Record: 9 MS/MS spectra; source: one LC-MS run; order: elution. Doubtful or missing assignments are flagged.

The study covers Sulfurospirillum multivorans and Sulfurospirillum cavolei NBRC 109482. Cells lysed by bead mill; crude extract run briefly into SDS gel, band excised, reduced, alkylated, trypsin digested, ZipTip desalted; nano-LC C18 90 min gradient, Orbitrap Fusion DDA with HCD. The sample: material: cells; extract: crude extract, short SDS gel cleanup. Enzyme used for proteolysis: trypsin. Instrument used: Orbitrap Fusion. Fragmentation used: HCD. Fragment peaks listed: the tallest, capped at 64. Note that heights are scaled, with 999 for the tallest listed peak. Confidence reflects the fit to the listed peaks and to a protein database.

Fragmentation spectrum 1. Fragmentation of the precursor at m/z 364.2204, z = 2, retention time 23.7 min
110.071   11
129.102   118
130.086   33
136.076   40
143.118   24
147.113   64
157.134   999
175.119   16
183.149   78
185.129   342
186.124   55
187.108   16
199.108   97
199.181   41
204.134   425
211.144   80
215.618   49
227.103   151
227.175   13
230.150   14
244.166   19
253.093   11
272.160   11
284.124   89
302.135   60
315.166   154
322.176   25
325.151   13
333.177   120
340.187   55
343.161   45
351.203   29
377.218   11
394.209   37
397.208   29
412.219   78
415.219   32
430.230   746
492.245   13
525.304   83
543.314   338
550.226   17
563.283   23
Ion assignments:
147.113	y1+
204.134	y2+
333.177	y3+
430.230	y4+
215.618	y4++
543.314	y5+
272.160	y5++
185.129	b2+
129.102	y1-H2O+
130.086	y1-NH3+
186.124	y2-H2O+
187.108	y2-NH3+
315.166	y3-H2O+
412.219	y4-H2O+
525.304	y5-H2O+
157.134	a2+
183.149	LP-CO internal
199.108	PE-CO internal
199.181	IL-CO internal
211.144	LP internal
227.103	PE internal
227.175	IL internal
284.124	PEG internal
322.176	LPE-H2O internal
340.187	LPE internal
397.208	LPEG internal
Best match: AILPEGK
Confidence: 0.99
PTMs: none
Order taken from the database: A1-I2

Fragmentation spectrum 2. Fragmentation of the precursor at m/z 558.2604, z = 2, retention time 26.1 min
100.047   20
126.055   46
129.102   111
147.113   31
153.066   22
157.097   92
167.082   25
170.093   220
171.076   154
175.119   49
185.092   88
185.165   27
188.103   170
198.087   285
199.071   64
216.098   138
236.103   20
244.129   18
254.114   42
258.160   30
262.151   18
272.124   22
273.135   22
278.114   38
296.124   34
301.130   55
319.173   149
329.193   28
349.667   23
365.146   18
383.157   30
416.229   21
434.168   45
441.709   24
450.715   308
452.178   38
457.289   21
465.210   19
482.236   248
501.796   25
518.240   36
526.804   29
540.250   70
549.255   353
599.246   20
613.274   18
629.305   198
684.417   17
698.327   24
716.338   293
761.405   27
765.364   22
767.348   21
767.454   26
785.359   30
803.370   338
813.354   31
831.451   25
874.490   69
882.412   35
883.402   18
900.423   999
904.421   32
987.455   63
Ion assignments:
175.119	y1+
262.151	y2+
319.173	y3+
482.236	y4+
629.305	y5+
716.338	y6+
803.370	y7+
900.423	y8+
450.715	y8++
987.455	y9+
216.098	b2+
465.210	y4-NH3+
698.327	y6-H2O+
349.667	y6-H2O++
785.359	y7-H2O+
882.412	y8-H2O+
883.402	y8-NH3+
441.709	y8-H2O++
198.087	b2-H2O+
199.071	b2-NH3+
296.124	b3-NH3+
383.157	b4-NH3+
188.103	a2+
549.255	p-H2O++
157.097	SP-CO internal
167.082	SP-H2O internal
185.092	SP internal
254.114	SPS-H2O internal
272.124	SPS internal
Best match: QSPSSFYGSR
Confidence: 0.99
PTMs: none
Order taken from the database: none

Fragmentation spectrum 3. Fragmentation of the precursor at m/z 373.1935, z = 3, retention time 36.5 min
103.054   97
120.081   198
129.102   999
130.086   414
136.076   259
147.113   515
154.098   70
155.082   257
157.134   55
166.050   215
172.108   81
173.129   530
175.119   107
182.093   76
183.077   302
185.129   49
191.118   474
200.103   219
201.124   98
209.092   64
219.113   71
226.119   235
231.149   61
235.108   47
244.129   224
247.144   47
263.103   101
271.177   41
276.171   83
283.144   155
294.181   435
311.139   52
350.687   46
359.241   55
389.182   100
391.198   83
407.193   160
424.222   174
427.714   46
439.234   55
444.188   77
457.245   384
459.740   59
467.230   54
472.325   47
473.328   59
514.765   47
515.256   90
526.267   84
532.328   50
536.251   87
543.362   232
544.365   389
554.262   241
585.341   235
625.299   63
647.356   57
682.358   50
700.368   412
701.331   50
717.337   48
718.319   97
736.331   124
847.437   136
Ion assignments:
147.113	y1+
294.181	y2+
457.245	y3+
585.341	y4+
700.368	y5+
350.687	y5++
847.437	y6+
424.222	y6++
459.740	y7++
200.103	b2+
129.102	y1-H2O+
130.086	y1-NH3+
276.171	y2-H2O+
439.234	y3-H2O+
682.358	y5-H2O+
514.765	y8-H2O++
515.256	y8-NH3++
182.093	b2-H2O+
183.077	b2-NH3+
172.108	a2+
391.198	FDK internal
407.193	DKY internal
554.262	FDKY internal
120.081	F immonium
136.076	Y immonium
Best match: AQAFDKYFK
Confidence: 0.99
PTMs: none
Order taken from the database: A1-Q2

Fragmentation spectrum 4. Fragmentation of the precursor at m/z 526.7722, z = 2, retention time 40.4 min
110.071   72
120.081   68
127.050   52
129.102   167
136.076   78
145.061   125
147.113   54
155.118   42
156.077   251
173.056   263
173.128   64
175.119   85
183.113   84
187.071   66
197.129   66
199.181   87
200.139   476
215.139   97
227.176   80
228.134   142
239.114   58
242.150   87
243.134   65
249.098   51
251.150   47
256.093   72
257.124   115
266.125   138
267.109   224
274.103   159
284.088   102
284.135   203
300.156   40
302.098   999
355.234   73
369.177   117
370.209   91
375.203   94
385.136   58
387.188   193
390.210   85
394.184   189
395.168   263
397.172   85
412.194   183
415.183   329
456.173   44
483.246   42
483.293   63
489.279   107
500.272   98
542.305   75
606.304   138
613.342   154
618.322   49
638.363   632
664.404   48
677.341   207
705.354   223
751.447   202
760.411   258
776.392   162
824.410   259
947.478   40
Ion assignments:
147.113	y1+
751.447	y7+
173.056	b2+
302.098	b3+
129.102	y1-H2O+
284.088	b3-H2O+
145.061	a2+
274.103	a3+
120.081	F immonium
Best match: DGEKGSGKFK
Confidence: 0.55
Other candidates: NLFAGNM(+15.99)LR via the M+1 peak, 0.10; something else, 0.35
The evidence is split between these peptides.
Probably co-isolated: EASDASQIASEVSQR, charge 3, m/z 526.59; its peaks: y1+ 175.119, y3+ 390.210, y4+ 489.279, y5+ 618.322, y6+ 705.354, y7+ 776.392

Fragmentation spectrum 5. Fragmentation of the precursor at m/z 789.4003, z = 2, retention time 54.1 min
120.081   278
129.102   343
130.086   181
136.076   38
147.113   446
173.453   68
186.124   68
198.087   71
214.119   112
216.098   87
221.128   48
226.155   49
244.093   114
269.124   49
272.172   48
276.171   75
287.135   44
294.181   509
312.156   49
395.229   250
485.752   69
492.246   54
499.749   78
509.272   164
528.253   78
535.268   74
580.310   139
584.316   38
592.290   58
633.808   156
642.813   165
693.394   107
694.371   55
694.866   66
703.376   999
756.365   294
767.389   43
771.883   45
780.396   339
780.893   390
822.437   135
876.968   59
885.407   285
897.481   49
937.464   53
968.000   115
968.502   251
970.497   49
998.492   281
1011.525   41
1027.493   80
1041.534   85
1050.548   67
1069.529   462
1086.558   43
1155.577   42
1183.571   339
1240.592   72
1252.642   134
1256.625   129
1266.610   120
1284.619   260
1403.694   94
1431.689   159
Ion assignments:
147.113	y1+
294.181	y2+
395.229	y3+
509.272	y4+
580.310	y5+
693.394	y6+
822.437	y7+
937.464	y8+
1050.548	y9+
703.376	y13++
244.093	b3+
528.253	b6+
756.365	b8+
885.407	b9+
998.492	b10+
499.749	b10++
1069.529	b11+
535.268	b11++
1183.571	b12+
592.290	b12++
1284.619	b13+
642.813	b13++
1431.689	b14+
129.102	y1-H2O+
130.086	y1-NH3+
276.171	y2-H2O+
492.246	y4-NH3+
694.371	y13-H2O++
694.866	y13-NH3++
1266.610	b13-H2O+
633.808	b13-H2O++
216.098	a3+
970.497	a10+
1041.534	a11+
1155.577	a12+
1256.625	a13+
1403.694	a14+
780.396	p-H2O++
780.893	p-NH3++
269.124	ANT-H2O internal
287.135	ANT internal
120.081	F immonium
Best match: GDAAGRLDELANTFK
Confidence: 0.99
PTMs: none
Order taken from the database: G1-D2, A4-R6

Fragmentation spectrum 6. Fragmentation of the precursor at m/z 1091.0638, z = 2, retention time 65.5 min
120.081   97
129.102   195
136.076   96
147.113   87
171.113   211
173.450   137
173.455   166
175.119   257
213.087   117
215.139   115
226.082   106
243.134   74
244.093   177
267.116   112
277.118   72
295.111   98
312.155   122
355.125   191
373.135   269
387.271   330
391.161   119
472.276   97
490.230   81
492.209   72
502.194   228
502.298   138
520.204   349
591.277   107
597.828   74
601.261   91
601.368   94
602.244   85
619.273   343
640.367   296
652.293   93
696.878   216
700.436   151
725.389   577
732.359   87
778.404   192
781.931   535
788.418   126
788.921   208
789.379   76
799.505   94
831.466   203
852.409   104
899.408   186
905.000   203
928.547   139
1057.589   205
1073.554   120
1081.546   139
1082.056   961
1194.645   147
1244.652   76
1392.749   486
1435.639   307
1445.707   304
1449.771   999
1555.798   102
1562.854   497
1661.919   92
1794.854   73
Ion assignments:
175.119	y1+
387.271	y3+
502.298	y4+
601.368	y5+
700.436	y6+
799.505	y7+
928.547	y8+
1057.589	y9+
1194.645	y10+
597.828	y10++
1392.749	y12+
696.878	y12++
1449.771	y13+
725.389	y13++
1562.854	y14+
781.931	y14++
1661.919	y15+
831.466	y15++
905.000	y16++
244.093	b2+
373.135	b3+
520.204	b4+
619.273	b5+
732.359	b6+
789.379	b7+
1794.854	b16+
226.082	b2-H2O+
355.125	b3-H2O+
502.194	b4-H2O+
601.261	b5-H2O+
602.244	b5-NH3+
492.209	a4+
591.277	a5+
1082.056	p-H2O++
171.113	LG internal
277.118	EF internal
391.161	NEF internal
490.230	NEFV internal
120.081	F immonium
Best match: ENEFVLGPTHEEVVVDIVR
Confidence: 0.99
PTMs: none
Order taken from the database: E1-N2, P8-T9, I17-V18

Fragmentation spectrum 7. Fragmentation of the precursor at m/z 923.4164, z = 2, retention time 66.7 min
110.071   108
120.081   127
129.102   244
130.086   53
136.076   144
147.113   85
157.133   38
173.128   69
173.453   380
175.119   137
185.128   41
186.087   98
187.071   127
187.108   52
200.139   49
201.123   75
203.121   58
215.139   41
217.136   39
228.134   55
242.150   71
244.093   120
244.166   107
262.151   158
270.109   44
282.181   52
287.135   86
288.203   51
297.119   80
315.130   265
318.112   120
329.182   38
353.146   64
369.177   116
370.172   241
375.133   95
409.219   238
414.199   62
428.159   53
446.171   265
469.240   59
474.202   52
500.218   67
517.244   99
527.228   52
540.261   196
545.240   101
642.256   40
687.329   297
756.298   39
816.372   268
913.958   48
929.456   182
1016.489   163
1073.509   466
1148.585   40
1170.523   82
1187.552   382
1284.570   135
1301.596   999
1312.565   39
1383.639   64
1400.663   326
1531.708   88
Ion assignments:
175.119	y1+
262.151	y2+
409.219	y3+
540.261	y4+
687.329	y5+
816.372	y6+
929.456	y7+
1016.489	y8+
1073.509	y9+
1187.552	y10+
1301.596	y11+
1400.663	y12+
1531.708	y13+
186.087	b3+
315.130	b4+
446.171	b5+
545.240	b6+
1170.523	y10-NH3+
1284.570	y11-NH3+
1383.639	y12-NH3+
297.119	b4-H2O+
428.159	b5-H2O+
527.228	b6-H2O+
642.256	b7-NH3+
756.298	b8-NH3+
287.135	a4+
517.244	a6+
173.128	SL-CO internal
187.071	GE internal
201.123	SL internal
244.093	GGE internal
318.112	GEM internal
375.133	GGEM internal
474.202	EMVN internal
120.081	F immonium
Best match: AGGEMVNNGSLEFMFSR
Confidence: 0.99
PTMs: none
Order taken from the database: A1-G3

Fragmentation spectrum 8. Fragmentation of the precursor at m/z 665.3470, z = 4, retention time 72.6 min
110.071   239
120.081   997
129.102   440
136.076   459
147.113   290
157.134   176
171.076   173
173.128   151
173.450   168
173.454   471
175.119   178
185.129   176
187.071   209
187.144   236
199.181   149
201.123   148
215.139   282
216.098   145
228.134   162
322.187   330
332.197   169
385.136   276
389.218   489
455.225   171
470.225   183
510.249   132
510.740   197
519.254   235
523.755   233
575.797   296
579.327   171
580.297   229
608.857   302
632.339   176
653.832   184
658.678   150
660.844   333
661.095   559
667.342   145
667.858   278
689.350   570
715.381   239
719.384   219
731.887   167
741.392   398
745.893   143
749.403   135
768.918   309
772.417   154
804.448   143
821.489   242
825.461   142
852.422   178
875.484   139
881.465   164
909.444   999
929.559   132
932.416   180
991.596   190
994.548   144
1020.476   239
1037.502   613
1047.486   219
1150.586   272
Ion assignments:
175.119	y1+
322.187	y2+
579.327	y4+
852.422	y7+
909.444	y8+
455.225	y8++
1037.502	y9+
519.254	y9++
1150.586	y10+
575.797	y10++
632.339	y11++
667.858	y12++
741.392	y13++
658.678	y17+++
715.381	y19+++
216.098	b2+
1020.476	y9-NH3+
510.249	y9-H2O++
510.740	y9-NH3++
385.136	b4-NH3+
667.342	b7-H2O+
1047.486	b10-NH3+
523.755	b10-H2O++
580.297	b11-H2O++
653.832	b12-H2O++
689.350	b13-H2O++
745.893	b14-H2O++
660.844	p-H2O++++
661.095	p-NH3++++
157.134	AI-CO internal
185.129	AI internal
187.071	EG internal
228.134	NI internal
332.197	IFA internal
110.071	H immonium
120.081	F immonium
Best match: QSEGIGLHQNIFAIIQGGTDKEFR
Confidence: 0.99
PTMs: none
Order taken from the database: Q1-S2, E3-I5, G6-L7, H8-I11, G18-D20, K21-E22

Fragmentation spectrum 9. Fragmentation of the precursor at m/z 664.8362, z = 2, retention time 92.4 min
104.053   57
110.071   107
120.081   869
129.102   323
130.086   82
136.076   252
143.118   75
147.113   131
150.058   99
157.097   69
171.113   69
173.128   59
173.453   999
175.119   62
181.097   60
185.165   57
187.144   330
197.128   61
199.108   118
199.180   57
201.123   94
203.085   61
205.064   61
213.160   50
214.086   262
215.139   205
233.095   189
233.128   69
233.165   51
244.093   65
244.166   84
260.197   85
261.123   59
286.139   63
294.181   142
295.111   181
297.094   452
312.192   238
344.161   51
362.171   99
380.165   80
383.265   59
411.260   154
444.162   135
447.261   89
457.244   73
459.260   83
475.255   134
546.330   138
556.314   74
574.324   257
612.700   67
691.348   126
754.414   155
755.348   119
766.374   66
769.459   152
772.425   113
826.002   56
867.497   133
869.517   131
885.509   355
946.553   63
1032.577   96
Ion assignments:
150.058	y1+
297.094	y2+
444.162	y3+
755.348	y6+
261.123	b2+
362.171	b3+
475.255	b4+
574.324	b5+
772.425	b7+
885.509	b8+
1032.577	b9+
233.095	y2-CH4SO+
380.165	y3-CH4SO+
691.348	y6-CH4SO+
344.161	b3-H2O+
457.244	b4-H2O+
556.314	b5-H2O+
754.414	b7-H2O+
867.497	b8-H2O+
233.128	a2+
447.261	a4+
546.330	a5+
294.181	PTI-H2O internal
312.192	PTI internal
411.260	PTIV internal
459.260	PTIF internal
104.053	M immonium
120.081	F immonium
136.076	Y immonium
Best match: YPTIVPTIFM(+15.99)M
Confidence: 0.95
PTMs: oxidation on M10
Order taken from the database: Y1-P2, P6-T7